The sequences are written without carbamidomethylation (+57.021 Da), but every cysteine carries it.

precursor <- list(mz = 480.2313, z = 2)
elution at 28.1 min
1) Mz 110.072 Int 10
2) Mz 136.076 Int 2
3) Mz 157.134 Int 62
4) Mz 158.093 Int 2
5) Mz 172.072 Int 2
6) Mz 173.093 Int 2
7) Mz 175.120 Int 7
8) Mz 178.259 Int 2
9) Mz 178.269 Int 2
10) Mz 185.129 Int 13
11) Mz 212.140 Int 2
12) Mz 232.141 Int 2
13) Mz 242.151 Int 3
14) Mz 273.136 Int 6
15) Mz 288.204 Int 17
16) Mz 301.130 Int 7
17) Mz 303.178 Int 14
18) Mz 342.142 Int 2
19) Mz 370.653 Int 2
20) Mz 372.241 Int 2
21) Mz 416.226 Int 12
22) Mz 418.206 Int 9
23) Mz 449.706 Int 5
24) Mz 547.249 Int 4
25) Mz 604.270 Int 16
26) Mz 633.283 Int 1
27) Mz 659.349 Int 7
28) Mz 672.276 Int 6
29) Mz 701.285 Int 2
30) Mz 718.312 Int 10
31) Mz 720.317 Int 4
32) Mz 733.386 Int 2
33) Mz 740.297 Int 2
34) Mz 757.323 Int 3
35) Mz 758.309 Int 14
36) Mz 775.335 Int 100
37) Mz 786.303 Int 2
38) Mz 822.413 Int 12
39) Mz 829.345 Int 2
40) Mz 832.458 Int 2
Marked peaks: 175.120 = y1 +R | 232.141 = y2 +G | 303.178 = y3 +A | 418.206 = y4 +D | 547.249 = y5 +E | 604.270 = y6 +G | 718.312 = y7 +N | 775.335 = y8 +G | 185.129 = b2 +AI | 242.151 = b3 +G | 158.093 = y1-NH3 | 701.285 = y7-NH3 | 757.323 = y8-H2O | 758.309 = y8-NH3 | 157.134 = a2 | 172.072 = int. GN
Peptide: AIGNGEDAGR
Certainty: 0.99
Competing matches: nothing close
Modified residues: none
Molecular formula: C37H62N14O16
Theoretical neutral mass: 958.4468 Da
Precursor mass error: +1.3 ppm
Share of listed intensity explained: 70%
Organism: Rhizobium etli

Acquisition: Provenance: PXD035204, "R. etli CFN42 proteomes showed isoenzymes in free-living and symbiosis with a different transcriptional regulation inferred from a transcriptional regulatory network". The analysed material came from Rhizobium etli CFN 42. The protease used was trypsin. MS instrument: LTQ | fragmentation: HCD.